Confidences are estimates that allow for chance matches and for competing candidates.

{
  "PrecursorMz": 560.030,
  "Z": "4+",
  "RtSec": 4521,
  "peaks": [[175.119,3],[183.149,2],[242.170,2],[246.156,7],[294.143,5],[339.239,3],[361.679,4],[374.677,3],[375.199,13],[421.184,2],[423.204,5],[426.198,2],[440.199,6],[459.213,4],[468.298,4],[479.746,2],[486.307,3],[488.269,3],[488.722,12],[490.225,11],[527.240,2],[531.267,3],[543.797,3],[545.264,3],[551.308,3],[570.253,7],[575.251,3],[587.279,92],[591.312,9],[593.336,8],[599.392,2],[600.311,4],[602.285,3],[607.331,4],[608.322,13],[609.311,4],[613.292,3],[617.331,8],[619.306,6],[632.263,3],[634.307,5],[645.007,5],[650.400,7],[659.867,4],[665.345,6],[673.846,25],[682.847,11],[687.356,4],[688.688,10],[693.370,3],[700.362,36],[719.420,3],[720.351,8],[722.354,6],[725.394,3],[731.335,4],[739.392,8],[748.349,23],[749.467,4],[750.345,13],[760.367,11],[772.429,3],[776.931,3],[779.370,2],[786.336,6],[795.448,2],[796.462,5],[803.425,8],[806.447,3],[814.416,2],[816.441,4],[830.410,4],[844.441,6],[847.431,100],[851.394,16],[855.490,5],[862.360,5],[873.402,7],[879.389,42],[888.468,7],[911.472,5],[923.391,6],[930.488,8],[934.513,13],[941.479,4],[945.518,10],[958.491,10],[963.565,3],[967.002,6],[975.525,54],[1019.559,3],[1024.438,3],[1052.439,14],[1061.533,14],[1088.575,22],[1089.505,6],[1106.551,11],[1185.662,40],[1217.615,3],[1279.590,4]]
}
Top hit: (ac)-MMNGRPGHEPLKFLPDEAR
Confidence in the match: 99%
Other candidates: none
Chemical formula: C97H153N29O28S2
Intensity explained: 51%
Backbone bonds with an ion: 15 of 18
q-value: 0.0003
Measured neutral mass: 2236.091 Da
Stretches of unproven order: N3-R5, P6-G7
Identified fragments: [(847.431, "y7"), (587.279, "y5"), (975.525, "y8"), (1185.662, "y10"), (700.362, "y6"), (1052.439, "b9"), (375.199, "y3"), (760.367, "b13-H2O²⁺"), (490.225, "y4"), (958.491, "y8-NH3"), (688.688, "y18³⁺"), (803.425, "y14²⁺"), (593.336, "y10²⁺"), (246.156, "y2"), (570.253, "y5-NH3"), (923.391, "b8"), (967.002, "y17²⁺"), (786.336, "b7"), (645.007, "y17³⁺"), (294.143, "y5²⁺"), (459.213, "MNGR internal"), (830.410, "y7-NH3"), (339.239, "PLK internal"), (632.263, "b5"), (486.307, "PLKF internal"), (488.269, "y8²⁺"), (575.251, "b10²⁺"), (1024.438, "a9"), (175.119, "y1"), (599.392, "PLKFL internal"), (421.184, "PGHE internal")]

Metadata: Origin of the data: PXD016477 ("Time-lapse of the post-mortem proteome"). In terms of species, the sample is from Mus musculus. The sample: strain: CBB6F1; material: mandible (dentary); genotype: wild type; treatment: post-mortem at 21 °C; time: 24 h post-mortem. Cleavage enzyme: trypsin. Instrument for these spectra: Q Exactive.